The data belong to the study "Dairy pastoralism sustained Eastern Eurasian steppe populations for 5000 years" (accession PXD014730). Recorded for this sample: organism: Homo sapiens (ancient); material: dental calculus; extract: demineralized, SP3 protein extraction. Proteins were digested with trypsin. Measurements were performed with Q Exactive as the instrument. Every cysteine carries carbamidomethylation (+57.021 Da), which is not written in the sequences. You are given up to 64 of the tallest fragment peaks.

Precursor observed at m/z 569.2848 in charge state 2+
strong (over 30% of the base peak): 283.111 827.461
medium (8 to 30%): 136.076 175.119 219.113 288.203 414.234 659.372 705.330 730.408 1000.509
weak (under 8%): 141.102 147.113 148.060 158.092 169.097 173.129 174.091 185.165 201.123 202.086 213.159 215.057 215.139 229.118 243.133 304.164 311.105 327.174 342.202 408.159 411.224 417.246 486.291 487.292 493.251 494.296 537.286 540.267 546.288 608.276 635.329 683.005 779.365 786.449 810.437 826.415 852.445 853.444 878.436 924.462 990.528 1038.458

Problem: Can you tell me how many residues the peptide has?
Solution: Peptide length = 9 residues.

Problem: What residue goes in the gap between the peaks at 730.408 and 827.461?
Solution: The gap is 97.053, which matches proline (P), residue mass 97.053.

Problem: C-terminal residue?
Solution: Arginine (R).

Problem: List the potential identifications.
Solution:
* M[+15.9949]YPAIEEIR (confidence 0.99)

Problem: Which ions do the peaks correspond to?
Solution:
m/z 136.076: imm(Y)
m/z 141.102: internal-PA-CO
m/z 158.092: y1-NH3+
m/z 169.097: internal-PA
m/z 175.119: y1+
m/z 215.139: internal-IE-CO
m/z 243.133: internal-IE
m/z 283.111: a2+
m/z 288.203: y2+
m/z 311.105: b2+
m/z 408.159: b3+
m/z 411.224: internal-PAIE
m/z 414.234: y7++
m/z 417.246: y3+
m/z 537.286: p-CH4SO++
m/z 540.267: internal-PAIEE
m/z 546.288: y4+
m/z 659.372: y5+
m/z 730.408: y6+
m/z 810.437: y7-NH3+
m/z 827.461: y7+
m/z 990.528: y8+